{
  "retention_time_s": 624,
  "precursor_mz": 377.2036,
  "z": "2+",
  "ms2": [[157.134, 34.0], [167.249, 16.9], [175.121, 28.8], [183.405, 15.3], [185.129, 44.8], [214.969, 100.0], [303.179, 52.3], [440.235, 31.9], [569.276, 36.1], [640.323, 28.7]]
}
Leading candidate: LAEHAGR (confidence 99%)
Modified residues: none
Formula: C31H52N12O10
Calculated mass: 752.3929 Da
Precursor mass error: -0.4 ppm
Share of listed intensity explained: 66%
Backbone bonds with an ion: 5 of 6
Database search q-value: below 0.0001
Source protein: Putative succinate-semialdehyde dehydrogenase [NADP(+)] 2 (gabD2, P9WNX7)
Protein's organism: Mycobacterium tuberculosis
Measured neutral mass: 752.393 Da
Order not fixed by the main ion series: A5-G6
Annotation: 175.121 = y1 | 303.179 = y3 | 440.235 = y4 | 569.276 = y5 | 640.323 = y6 | 185.129 = b2 | 157.134 = a2

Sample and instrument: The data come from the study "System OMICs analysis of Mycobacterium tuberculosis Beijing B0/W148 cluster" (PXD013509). organism=Mycobacterium tuberculosis. Experimental condition: material: cells; medium: Middlebrook 7H9 with OADC; extract: whole-cell lysate, in-gel trypsin digest. Digested with trypsin. The instrument in this experiment was Q Exactive.